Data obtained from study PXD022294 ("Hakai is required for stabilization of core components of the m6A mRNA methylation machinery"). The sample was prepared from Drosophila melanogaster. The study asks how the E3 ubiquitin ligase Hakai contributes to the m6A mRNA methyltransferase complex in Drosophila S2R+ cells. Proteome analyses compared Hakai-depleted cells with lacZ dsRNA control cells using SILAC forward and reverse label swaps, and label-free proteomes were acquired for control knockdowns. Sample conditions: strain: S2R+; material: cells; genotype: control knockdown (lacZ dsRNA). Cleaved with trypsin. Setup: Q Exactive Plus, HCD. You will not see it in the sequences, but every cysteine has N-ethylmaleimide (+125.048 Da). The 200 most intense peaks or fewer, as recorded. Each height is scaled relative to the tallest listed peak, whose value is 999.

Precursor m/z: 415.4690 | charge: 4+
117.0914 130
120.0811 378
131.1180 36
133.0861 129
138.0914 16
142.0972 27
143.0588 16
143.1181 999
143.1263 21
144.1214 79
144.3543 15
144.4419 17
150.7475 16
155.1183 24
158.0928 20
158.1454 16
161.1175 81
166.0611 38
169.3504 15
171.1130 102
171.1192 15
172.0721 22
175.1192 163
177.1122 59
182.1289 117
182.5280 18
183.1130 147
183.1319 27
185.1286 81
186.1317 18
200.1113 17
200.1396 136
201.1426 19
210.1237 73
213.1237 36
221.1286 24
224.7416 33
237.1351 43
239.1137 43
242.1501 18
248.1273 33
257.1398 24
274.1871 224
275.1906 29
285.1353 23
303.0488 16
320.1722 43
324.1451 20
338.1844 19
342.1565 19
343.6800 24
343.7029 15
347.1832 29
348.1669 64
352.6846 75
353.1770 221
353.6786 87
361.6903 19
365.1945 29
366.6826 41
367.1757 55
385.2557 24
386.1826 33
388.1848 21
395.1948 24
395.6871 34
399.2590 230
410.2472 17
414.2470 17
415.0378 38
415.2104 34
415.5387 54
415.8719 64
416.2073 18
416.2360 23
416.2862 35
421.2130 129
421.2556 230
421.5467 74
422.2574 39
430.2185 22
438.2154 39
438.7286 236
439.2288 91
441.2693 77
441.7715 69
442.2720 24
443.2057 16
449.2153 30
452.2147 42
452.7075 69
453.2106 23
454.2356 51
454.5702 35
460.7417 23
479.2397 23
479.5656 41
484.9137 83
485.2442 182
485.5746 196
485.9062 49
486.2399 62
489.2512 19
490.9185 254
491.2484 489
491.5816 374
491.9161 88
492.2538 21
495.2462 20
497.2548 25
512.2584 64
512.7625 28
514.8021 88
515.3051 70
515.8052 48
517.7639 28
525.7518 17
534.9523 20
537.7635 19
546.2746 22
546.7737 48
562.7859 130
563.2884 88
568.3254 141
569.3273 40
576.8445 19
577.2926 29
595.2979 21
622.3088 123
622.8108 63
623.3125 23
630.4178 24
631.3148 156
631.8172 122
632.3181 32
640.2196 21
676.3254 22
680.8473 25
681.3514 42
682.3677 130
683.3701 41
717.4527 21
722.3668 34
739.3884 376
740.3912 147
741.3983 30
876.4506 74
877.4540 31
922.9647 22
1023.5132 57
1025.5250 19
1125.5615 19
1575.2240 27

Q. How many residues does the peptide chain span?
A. A total of 14 residues.

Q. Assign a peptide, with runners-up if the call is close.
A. GLQVHTFHGNFFVR
Reliability: 99%
Other possibilities: none found

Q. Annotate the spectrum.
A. 120.0811 [imm. F]; 143.1181 [a2]; 144.1214 [a2+i]; 158.0928 [y1-17]; 171.1130 [b2]; 172.0721 [int. GN]; 175.1192 [y1]; 237.1351 [int. VH]; 239.1137 [int. HT]; 242.1501 [int. LQ]; 257.1398 [int. FH-28]; 274.1871 [y2]; 275.1906 [y2+i]; 285.1353 [int. FH]; 320.1722 [int. VHT-18]; 338.1844 [int. VHT]; 342.1565 [int. FHG]; 365.1945 [int. QVH]; 386.1826 [int. HTF]; 421.2130 [y10^3]; 421.2556 [y3]; 421.5467 [y10^3+i]; 422.2574 [y3+i]; 430.2185 [y7-17^2]; 438.7286 [y7^2]; 439.2288 [y7^2+i]; 443.2057 [int. TFHG]; 454.2356 [y11^3]; 454.5702 [y11^3+i]; 460.7417 [b8^2]; 489.2512 [b9^2]; 512.2584 [y8^2]; 512.7625 [y8^2+i]; 537.7635 [b10-17^2]; 546.2746 [b10^2]; 562.7859 [y9^2]; 563.2884 [y9^2+i]; 568.3254 [y4]; 569.3273 [y4+i]; 622.3088 [y10-18^2]; 622.8108 [y10-18^2+i]; 623.3125 [y10-18^2+2i]; 631.3148 [y10^2]; 631.8172 [y10^2+i]; 632.3181 [y10^2+2i]; 680.8473 [y11^2]; 681.3514 [y11^2+i]; 682.3677 [y5]; 683.3701 [y5+i]; 722.3668 [y6-17]; 739.3884 [y6]; 740.3912 [y6+i]; 741.3983 [y6+2i]; 876.4506 [y7]; 877.4540 [y7+i]; 1023.5132 [y8]

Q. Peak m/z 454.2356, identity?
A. Ion: y11^3. m/z: 454.2356. Corresponds to the last 11 residues (VHTFHGNFFVR), charge 3+.

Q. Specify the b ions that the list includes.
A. b2, b8, b9 and b10.

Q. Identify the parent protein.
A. Secretory 24AB, isoform A (Sec24AB, A1Z813), residues 836 to 849; number of other genes with the same peptide: 1.